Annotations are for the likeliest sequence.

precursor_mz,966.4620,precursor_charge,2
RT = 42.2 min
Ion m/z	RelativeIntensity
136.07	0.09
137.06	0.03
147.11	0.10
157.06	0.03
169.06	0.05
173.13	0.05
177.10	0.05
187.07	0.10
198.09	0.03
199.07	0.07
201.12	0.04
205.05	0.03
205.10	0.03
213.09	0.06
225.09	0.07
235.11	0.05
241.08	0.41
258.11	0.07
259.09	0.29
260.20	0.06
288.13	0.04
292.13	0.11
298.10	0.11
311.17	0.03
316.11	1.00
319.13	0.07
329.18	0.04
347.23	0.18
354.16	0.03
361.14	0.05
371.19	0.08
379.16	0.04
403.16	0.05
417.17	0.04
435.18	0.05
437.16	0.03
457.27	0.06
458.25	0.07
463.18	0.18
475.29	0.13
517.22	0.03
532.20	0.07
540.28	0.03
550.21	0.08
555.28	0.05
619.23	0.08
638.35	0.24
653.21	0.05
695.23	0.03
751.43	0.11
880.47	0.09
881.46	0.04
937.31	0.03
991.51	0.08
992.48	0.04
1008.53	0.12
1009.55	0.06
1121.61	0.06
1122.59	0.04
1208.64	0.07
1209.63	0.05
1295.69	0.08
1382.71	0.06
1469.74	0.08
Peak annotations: 147.11 -> y1; 260.20 -> y2; 347.23 -> y3; 475.29 -> y4; 638.35 -> y5; 751.43 -> y6; 880.47 -> y7; 1008.53 -> y8; 1121.61 -> y9; 1208.64 -> y10; 1295.69 -> y11; 1382.71 -> y12; 1469.74 -> y13; 259.09 -> b2; 316.11 -> b3; 463.18 -> b4; 550.21 -> b5; 457.27 -> y4-H2O; 458.25 -> y4-NH3; 991.51 -> y8-NH3; 241.08 -> b2-H2O; 298.10 -> b3-H2O; 532.20 -> b5-H2O; 619.23 -> b6-H2O; 435.18 -> a4; 169.06 -> int. EG-H2O; 173.13 -> int. SI-CO; 177.10 -> int. GF-CO; 187.07 -> int. EG; 201.12 -> int. SI; 205.10 -> int. GF; 235.11 -> int. FS; 258.11 -> int. QE; 292.13 -> int. YQ; 311.17 -> int. SIQ-H2O; 329.18 -> int. SIQ; 371.19 -> int. IQE; 379.16 -> int. YQS; 136.07 -> immonium Y
Top candidate: [+42.0106]-SEGFSSSSIQELYQSLK (prob. 0.99)
Chemical formula: C84H130N20O32 | Monoisotopic mass: 1930.9160 Da | Intensity explained: 81% | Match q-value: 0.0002 | Taxon: Saccharomyces cerevisiae | Precursor neutral mass: 1930.909 Da | Order not shown by the fragments: S1-E2

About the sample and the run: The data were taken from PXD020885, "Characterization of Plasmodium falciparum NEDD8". This one is from Saccharomyces cerevisiae. Experimental condition: strain: BY4741; material: anti-HA immunoprecipitate of cell lysate; genotype: rub1 deletion expressing HA-tagged P. falciparum NEDD8; treatment: anti-HA immunoprecipitation; medium: YPD; extract: in-gel tryptic digest. The digesting enzyme was trypsin. Instrument = Q Exactive HF; fragmentation = HCD.